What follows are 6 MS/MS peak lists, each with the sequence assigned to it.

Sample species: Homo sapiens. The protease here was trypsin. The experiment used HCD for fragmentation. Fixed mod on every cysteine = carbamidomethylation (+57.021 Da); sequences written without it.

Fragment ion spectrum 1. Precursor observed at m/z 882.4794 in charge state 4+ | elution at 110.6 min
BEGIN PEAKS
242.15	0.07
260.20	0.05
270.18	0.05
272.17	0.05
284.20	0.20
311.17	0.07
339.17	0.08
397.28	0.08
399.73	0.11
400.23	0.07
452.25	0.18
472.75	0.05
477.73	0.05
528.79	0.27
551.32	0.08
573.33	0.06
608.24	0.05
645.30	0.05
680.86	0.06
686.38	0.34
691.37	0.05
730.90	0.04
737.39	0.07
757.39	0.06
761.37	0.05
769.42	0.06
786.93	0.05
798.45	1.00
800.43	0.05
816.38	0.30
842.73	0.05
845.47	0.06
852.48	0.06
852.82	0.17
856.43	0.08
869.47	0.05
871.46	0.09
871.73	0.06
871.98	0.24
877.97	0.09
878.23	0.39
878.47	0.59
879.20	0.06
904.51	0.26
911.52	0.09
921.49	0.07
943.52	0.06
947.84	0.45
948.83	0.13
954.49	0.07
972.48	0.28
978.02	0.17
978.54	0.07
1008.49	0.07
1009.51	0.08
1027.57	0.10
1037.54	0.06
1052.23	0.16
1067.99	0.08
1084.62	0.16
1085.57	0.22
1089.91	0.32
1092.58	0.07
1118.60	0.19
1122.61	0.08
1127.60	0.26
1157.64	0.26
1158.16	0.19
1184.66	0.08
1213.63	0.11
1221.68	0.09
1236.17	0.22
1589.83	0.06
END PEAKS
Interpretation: SAGSRIEDGVLQFLVLLVAGRSSDRVDGPASNLK [0.90]
Mods: none
Calculated monoisotopic mass: 3525.8903 Da
Protein's organism: Homo sapiens
Identified fragments:
| m/z | ion |
|---|---|
| 878.47 | parent-NH3⁴⁺ 13C |
| 947.84 | b27³⁺ |
| 878.23 | parent-NH3⁴⁺ |
| 686.38 | y7 |
| 1089.91 | b32³⁺ |
| 816.38 | b8 |
| 972.48 | b10 |
| 528.79 | y10²⁺ |
| 904.51 | y26³⁺ |
| 1127.60 | b33³⁺ |
| 1157.64 | y22²⁺ |
| 1236.17 | b24²⁺ |
| 1085.57 | b11 |
| 284.20 | int LVA |
| 978.02 | y19²⁺ |
| 852.82 | y24³⁺ 13C |
| 1213.63 | b12 |
| 1027.57 | y20²⁺ |
| 1221.68 | y23²⁺ |
| 877.97 | parent-H2O⁴⁺ |
| 397.28 | int LLVA |
| 856.43 | y17-NH3²⁺ |
| 737.39 | b14²⁺ |
| 921.49 | y18²⁺ |
| 242.15 | int LQ |
| 852.48 | y24³⁺ |
| 680.86 | b13²⁺ |
| 786.93 | b15²⁺ |
| 477.73 | b10-H2O²⁺ |
| 260.20 | y2 |
| 270.18 | int GVL |

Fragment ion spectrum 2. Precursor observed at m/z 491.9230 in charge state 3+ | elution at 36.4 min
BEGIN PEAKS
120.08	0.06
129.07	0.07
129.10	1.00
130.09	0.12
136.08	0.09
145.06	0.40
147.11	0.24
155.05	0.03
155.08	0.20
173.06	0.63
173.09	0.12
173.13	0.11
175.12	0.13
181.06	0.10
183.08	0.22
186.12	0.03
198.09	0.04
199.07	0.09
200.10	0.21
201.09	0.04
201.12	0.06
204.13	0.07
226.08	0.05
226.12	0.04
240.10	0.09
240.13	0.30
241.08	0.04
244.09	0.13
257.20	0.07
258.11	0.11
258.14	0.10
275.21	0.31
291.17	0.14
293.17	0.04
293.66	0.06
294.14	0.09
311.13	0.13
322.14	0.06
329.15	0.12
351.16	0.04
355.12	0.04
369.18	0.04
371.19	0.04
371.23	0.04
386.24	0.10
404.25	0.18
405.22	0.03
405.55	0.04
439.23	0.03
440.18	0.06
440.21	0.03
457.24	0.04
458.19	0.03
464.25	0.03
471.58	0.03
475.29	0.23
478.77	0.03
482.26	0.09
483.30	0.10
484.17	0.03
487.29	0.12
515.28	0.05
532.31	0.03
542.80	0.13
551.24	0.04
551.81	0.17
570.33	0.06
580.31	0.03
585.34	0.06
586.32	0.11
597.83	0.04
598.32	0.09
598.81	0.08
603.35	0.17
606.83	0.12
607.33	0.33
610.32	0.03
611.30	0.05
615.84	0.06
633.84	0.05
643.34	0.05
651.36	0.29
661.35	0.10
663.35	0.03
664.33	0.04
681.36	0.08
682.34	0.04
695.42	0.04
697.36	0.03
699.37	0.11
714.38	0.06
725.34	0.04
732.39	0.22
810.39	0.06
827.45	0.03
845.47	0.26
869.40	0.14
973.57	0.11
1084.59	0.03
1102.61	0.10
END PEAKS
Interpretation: [Carbamyl]-EAQEKLEQAEKK [0.99]
Mods: carbamylation on the N-terminus
Calculated monoisotopic mass: 1472.7471 Da
Protein's organism: Homo sapiens
Identified fragments:
| m/z | ion |
|---|---|
| 129.10 | y1-H2O |
| 173.06 | b1 |
| 145.06 | a1 |
| 607.33 | y10-NH3²⁺ |
| 275.21 | y2 |
| 240.13 | int EK-H2O |
| 651.36 | y11²⁺ |
| 845.47 | y7 |
| 147.11 | y1 |
| 475.29 | y4 |
| 732.39 | y6 |
| 183.08 | int AE-H2O |
| 200.10 | int AQ |
| 404.25 | y3 |
| 551.81 | y9²⁺ |
| 603.35 | y5 |
| 311.13 | int AQE-H2O |
| 542.80 | y9-H2O²⁺ |
| 244.09 | b2 |
| 606.83 | y10-H2O²⁺ |
| 329.15 | int AQE |
| 487.29 | y8²⁺ |
| 130.09 | y1-NH3 |
| 173.09 | int AE-CO |
| 973.57 | y8 |
| 258.11 | int QE |
| 586.32 | y5-NH3 |
| 386.24 | y3-H2O |
| 258.14 | int EK |
| 1102.61 | y9 |
| 240.10 | int QE-H2O |
| 257.20 | y2-H2O |
| 293.66 | y5-NH3²⁺ |
| 615.84 | y10²⁺ |
| 714.38 | y6-H2O |
| 585.34 | y5-H2O |
| 226.08 | b2-H2O |
| 201.09 | int AE |
| 371.23 | int EKL |
| 457.24 | int AQEK |
| 664.33 | b11²⁺ |
| 355.12 | b3-NH3 |
| 293.17 | y5-H2O²⁺ |
| 725.34 | b6-NH3 |
| 371.19 | int LEQ |
| 484.17 | b4-NH3 |
| 478.77 | y8-NH3²⁺ |
| 458.19 | int EQAE |

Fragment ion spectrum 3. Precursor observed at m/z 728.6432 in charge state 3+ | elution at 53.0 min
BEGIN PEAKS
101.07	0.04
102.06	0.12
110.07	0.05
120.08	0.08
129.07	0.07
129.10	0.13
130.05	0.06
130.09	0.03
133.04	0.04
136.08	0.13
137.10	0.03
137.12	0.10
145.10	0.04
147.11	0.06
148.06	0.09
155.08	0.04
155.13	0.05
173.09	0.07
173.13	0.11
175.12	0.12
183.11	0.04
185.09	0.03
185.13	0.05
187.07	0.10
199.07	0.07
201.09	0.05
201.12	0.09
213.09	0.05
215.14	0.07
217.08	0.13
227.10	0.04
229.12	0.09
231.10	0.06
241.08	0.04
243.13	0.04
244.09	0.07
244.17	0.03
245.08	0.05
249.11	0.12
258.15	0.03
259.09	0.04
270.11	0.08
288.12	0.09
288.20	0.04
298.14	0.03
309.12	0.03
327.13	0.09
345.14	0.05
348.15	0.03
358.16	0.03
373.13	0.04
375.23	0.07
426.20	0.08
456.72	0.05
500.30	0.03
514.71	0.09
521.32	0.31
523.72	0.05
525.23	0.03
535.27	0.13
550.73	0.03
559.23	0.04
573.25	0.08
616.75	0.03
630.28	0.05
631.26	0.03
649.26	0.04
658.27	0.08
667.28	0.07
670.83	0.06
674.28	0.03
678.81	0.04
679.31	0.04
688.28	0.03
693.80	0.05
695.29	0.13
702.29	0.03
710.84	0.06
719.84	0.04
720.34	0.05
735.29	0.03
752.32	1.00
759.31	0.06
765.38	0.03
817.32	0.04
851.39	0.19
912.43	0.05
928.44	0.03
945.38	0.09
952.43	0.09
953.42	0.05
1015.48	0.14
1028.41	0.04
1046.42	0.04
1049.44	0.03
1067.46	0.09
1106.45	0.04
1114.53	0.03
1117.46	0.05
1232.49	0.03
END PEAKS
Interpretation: AGN[Deamidated]EKEEGETADTVGCCSLR [0.99]
Mods: deamidation on N3
Calculated monoisotopic mass: 2182.9107 Da
Protein's organism: Homo sapiens
Identified fragments:
| m/z | ion |
|---|---|
| 752.32 | y6 |
| 851.39 | y7 |
| 695.29 | y5 |
| 217.08 | int DT |
| 535.27 | y4 |
| 102.06 | immonium E |
| 175.12 | y1 |
| 173.13 | int TV-CO |
| 187.07 | int EG |
| 288.12 | int GET |
| 1067.46 | y9 |
| 952.43 | y8 |
| 201.12 | int TV |
| 514.71 | b10-H2O²⁺ |
| 945.38 | b9 |
| 270.11 | int GET-H2O |
| 658.27 | b13-H2O²⁺ |
| 426.20 | y7²⁺ |
| 375.23 | y3 |
| 244.09 | b3 |
| 667.28 | b13²⁺ |
| 129.07 | b2 |
| 199.07 | int DT-H2O |
| 173.09 | int TA |
| 759.31 | b7 |
| 231.10 | int ET |
| 213.09 | int ET-H2O |
| 345.14 | a4 |
| 1117.46 | b11 |
| 523.72 | b10²⁺ |
| 630.28 | b6 |
| 245.08 | int N[Deamidated]E |
| 101.07 | a2 |
| 373.13 | b4 |
| 259.09 | int EE |
| 1028.41 | b10-H2O |
| 1046.42 | b10 |
| 133.04 | immonium C(cam) |
| 183.11 | int TV-H2O |
| 145.10 | int TA-CO |
| 288.20 | y2 |
| 559.23 | b11²⁺ |
| 241.08 | int EE-H2O |
| 155.08 | int TA-H2O |
| 1049.44 | y9-H2O |
| 616.75 | b12²⁺ |
| 258.15 | int EK |
| 550.73 | b11-NH3²⁺ |
| 1232.49 | b12 |
| 525.23 | y9-H2O²⁺ |
| 735.29 | y6-NH3 |
| 348.15 | y5²⁺ |

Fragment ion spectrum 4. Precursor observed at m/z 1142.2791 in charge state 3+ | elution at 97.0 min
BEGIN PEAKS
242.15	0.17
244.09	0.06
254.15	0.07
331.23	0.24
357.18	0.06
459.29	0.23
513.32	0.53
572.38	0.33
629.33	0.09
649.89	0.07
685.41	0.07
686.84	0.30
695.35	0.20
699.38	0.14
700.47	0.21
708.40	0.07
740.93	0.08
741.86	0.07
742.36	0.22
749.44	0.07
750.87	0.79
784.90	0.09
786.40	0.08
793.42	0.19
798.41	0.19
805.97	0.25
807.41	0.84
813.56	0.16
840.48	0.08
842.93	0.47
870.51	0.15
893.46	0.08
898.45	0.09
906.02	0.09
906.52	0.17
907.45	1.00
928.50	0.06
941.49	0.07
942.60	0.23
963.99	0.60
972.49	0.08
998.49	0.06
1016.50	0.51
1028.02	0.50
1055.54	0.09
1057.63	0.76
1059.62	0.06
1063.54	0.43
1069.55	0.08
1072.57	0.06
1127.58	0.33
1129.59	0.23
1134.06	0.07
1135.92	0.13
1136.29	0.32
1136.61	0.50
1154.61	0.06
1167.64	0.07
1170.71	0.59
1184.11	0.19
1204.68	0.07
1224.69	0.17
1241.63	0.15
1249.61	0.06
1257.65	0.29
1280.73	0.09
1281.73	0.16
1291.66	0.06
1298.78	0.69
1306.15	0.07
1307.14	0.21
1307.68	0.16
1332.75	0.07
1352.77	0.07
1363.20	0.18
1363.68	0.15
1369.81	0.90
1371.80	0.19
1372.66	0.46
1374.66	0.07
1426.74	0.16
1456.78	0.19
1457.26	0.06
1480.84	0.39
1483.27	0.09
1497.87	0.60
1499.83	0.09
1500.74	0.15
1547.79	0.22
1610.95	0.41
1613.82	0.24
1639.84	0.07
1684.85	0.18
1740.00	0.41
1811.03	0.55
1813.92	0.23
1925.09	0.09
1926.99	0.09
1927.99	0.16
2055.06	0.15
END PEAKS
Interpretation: RKLDGETTDLQDQIAELQAQIDELKLQLAK at M+1 [0.90]
Mods: none
Calculated monoisotopic mass: 3422.8257 Da
Protein's organism: Homo sapiens
Identified fragments:
| m/z | ion |
|---|---|
| 907.45 | b16²⁺ |
| 1369.81 | y12 |
| 807.41 | b14²⁺ |
| 750.87 | b13²⁺ |
| 1057.63 | y9 |
| 1298.78 | y11 |
| 1497.87 | y13 |
| 963.99 | b17²⁺ |
| 1170.71 | y10 |
| 1811.03 | y16 |
| 513.32 | b4 |
| 1016.50 | b9 |
| 1028.02 | b18²⁺ |
| 842.93 | b15²⁺ |
| 1372.66 | b12 |
| 1063.54 | b19²⁺ |
| 1740.00 | y15 |
| 1610.95 | y14 |
| 1480.84 | y13-NH3 |
| 572.38 | y5 |
| 1127.58 | b20²⁺ |
| 1136.29 | parent-NH3³⁺ |
| 686.84 | b12²⁺ |
| 1257.65 | b11 |
| 805.97 | y14²⁺ |
| 1613.82 | b14 |
| 331.23 | y3 |
| 1129.59 | b10 |
| 1813.92 | b16 |
| 942.60 | y8 |
| 459.29 | y4 |
| 742.36 | b13-NH3²⁺ |
| 700.47 | y6 |
| 798.41 | b14-H2O²⁺ |
| 1184.11 | b21²⁺ |
| 1684.85 | b15 |
| 242.15 | int LQ |
| 906.52 | y16²⁺ 13C |
| 1281.73 | y11-NH3 |
| 1927.99 | b17 13C |
| 1426.74 | b25²⁺ |
| 813.56 | y7 |
| 2055.06 | b18 |
| 1500.74 | b13 |
| 870.51 | y15²⁺ |
| 1241.63 | b22²⁺ |
| 699.38 | b6 |
| 906.02 | y16²⁺ |
| 1483.27 | b26²⁺ |
| 1926.99 | b17 |
| 898.45 | b16-H2O²⁺ |
| 629.33 | b11²⁺ |
| 740.93 | y13-NH3²⁺ |
| 1352.77 | y12-NH3 |
| 649.89 | y11²⁺ |
| 741.86 | b13-H2O²⁺ |
| 1204.68 | y21²⁺ |
| 749.44 | y13²⁺ |
| 1306.15 | b23²⁺ |
| 685.41 | y12²⁺ |
| 357.18 | int DLQ |
| 244.09 | int QD |
| 998.49 | b9-H2O |

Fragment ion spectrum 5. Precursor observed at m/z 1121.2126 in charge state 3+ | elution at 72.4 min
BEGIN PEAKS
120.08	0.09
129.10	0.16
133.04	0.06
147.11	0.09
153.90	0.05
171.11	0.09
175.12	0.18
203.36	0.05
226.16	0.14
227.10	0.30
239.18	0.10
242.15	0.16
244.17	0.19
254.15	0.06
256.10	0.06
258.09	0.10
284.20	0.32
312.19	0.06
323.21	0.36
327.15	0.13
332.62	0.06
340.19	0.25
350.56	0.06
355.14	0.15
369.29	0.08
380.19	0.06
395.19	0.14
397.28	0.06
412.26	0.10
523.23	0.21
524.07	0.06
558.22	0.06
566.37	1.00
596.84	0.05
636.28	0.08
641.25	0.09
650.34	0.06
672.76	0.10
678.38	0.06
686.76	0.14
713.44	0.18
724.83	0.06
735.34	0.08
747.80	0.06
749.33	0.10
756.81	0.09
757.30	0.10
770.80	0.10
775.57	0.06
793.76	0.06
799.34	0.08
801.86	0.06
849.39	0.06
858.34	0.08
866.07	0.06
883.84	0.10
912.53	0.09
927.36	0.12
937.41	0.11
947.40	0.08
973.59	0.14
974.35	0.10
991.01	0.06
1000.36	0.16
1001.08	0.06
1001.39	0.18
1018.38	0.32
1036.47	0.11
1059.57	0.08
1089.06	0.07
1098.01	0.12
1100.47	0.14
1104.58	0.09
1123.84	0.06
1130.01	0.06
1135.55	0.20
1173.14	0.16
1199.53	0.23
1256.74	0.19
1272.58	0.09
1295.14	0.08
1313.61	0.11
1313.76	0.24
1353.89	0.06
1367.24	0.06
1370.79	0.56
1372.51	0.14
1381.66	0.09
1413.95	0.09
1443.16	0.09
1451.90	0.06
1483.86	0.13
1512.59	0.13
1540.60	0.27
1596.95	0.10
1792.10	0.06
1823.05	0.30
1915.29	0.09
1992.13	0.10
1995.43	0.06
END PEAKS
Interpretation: [Carbamyl]-SCDTPPPCPRCPAPELLGGPSVFLFPPKPK [0.90]
Mods: carbamylation on the N-terminus
Calculated monoisotopic mass: 3360.6457 Da
Protein's organism: Homo sapiens
Identified fragments:
| m/z | ion |
|---|---|
| 566.37 | y5 |
| 1370.79 | y13 |
| 323.21 | int PPK |
| 284.20 | int LLG |
| 1823.05 | y17 |
| 340.19 | int PEL |
| 1313.76 | y12 |
| 244.17 | y2 |
| 1256.74 | y11 |
| 713.44 | y6 |
| 129.10 | y1-H2O |
| 355.14 | int PPC |
| 226.16 | y2-H2O |
| 973.59 | y8 |
| 395.19 | int PAPE |
| 1483.86 | y14 |
| 1596.95 | y15 |
| 120.08 | immonium F |
| 147.11 | y1 |
| 133.04 | immonium C(cam) |

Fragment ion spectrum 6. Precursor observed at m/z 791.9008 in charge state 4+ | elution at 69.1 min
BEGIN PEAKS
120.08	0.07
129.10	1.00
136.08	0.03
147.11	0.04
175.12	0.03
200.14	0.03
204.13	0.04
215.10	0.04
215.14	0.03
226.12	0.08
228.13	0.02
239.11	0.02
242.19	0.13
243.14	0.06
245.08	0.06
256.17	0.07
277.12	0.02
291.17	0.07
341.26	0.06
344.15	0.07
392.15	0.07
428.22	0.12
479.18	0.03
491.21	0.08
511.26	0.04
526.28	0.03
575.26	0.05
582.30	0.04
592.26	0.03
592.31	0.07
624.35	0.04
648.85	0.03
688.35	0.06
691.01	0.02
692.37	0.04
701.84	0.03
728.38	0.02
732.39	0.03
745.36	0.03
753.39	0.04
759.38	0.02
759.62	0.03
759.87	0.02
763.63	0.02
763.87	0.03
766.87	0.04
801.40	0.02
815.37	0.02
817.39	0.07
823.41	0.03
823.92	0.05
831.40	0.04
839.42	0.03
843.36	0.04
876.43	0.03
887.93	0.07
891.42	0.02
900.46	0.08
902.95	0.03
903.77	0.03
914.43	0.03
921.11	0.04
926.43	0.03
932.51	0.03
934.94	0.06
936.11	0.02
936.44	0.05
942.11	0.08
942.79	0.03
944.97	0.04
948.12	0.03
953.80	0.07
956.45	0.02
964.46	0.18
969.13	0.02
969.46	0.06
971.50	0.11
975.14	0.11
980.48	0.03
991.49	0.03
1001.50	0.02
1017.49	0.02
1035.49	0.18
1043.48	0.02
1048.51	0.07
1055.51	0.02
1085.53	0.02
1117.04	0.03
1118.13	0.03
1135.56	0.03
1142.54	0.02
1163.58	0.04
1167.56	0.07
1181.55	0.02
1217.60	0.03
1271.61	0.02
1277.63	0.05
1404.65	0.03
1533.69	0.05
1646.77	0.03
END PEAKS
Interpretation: IKVDEFVTHNLSFDEINKAFELM[Oxidation]HSGK [0.99]
Mods: oxidation on M23
Calculated monoisotopic mass: 3163.5648 Da
Protein's organism: Homo sapiens
Identified fragments:
| m/z | ion |
|---|---|
| 129.10 | y1-H2O |
| 964.46 | y8 |
| 1035.49 | y9 |
| 242.19 | b2 |
| 428.22 | y4 |
| 971.50 | y9-CH4SO |
| 975.14 | y25³⁺ |
| 900.46 | y8-CH4SO |
| 491.21 | int VDEF |
| 942.11 | y24³⁺ |
| 392.15 | int DEF |
| 887.93 | b15²⁺ |
| 120.08 | immonium F |
| 344.15 | int VDE |
| 592.31 | b10²⁺ |
| 817.39 | y7 |
| 1048.51 | y18²⁺ |
| 1167.56 | y20²⁺ |
| 291.17 | y3 |
| 688.35 | y6 |
| 341.26 | b3 |
| 934.94 | y16²⁺ |
| 575.26 | y5 |
| 1277.63 | y11 |
| 692.37 | b12²⁺ |
| 204.13 | y2 |
| 753.39 | y7-CH4SO |
| 147.11 | y1 |
| 1163.58 | y10 |
| 624.35 | y6-CH4SO |
| 511.26 | y5-CH4SO |
| 582.30 | y10²⁺ |
| 1117.04 | y19²⁺ |
| 763.87 | y26⁴⁺ 13C |
| 991.49 | y17²⁺ |
| 648.85 | b11²⁺ |
| 1135.56 | y20-CH4SO²⁺ |
| 823.41 | b14²⁺ |
| 902.95 | y16-CH4SO²⁺ |
| 932.51 | b8 |
| 526.28 | b9-H2O²⁺ |
| 926.43 | y16-NH3²⁺ |
| 479.18 | int SFDE |
| 732.39 | b6 |
| 903.77 | y23³⁺ |
| 891.42 | y15²⁺ |
| 1017.49 | y9-H2O |
| 763.63 | y26⁴⁺ |
| 1001.50 | b17²⁺ |